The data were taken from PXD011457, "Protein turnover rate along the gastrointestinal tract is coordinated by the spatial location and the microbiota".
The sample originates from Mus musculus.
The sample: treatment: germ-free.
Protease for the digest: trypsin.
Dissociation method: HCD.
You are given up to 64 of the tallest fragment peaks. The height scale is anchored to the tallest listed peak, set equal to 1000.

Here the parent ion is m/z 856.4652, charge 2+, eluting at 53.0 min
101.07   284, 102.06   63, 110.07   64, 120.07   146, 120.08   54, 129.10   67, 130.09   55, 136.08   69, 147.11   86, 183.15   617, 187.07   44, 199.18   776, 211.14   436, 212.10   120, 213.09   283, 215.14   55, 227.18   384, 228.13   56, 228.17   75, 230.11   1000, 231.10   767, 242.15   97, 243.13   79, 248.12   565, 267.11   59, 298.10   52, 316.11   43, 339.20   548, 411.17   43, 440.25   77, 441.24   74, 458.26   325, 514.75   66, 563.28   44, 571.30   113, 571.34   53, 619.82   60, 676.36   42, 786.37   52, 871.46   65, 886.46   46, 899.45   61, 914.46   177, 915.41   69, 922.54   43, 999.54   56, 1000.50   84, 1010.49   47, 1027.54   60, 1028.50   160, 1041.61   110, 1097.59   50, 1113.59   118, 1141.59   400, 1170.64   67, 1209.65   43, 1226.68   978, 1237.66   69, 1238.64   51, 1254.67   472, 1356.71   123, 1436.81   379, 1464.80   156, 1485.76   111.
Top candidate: LLEGEESRINLPIQT [0.99]
Calculated monoisotopic mass: 1710.9152 Da | Mass error: +0.4 ppm | Intensity explained: 84% | Bond coverage: 11 of 14 | Protein match: Desmin (Des, P31001) | Location: 407-421 | Taxon: Mus musculus | Observed mass: 1710.916 Da
Peak identities:
  101.07 imm. Q
  102.06 y1-H2O
  120.07 y1
  183.15 LP-CO internal
  187.07 EG internal
  199.18 a2
  211.14 LP internal
  215.14 LE-CO internal
  227.18 b2
  228.13 IN internal
  230.11 y2-H2O
  231.10 y2-NH3
  242.15 IQ internal
  243.13 LE internal
  248.12 y2
  298.10 EGE-H2O internal
  316.11 EGE internal
  339.20 PIQ internal
  440.25 y4-H2O
  441.24 y4-NH3
  458.26 y4
  571.30 b10^2
  571.34 y5
  676.36 b12^2
  886.46 a8
  914.46 b8
  999.54 a9
  1027.54 b9
  1041.61 y9
  1113.59 a10
  1141.59 b10
  1170.64 y10
  1226.68 a11
  1254.67 b11
  1356.71 y12
  1436.81 a13
  1464.80 b13
  1485.76 y13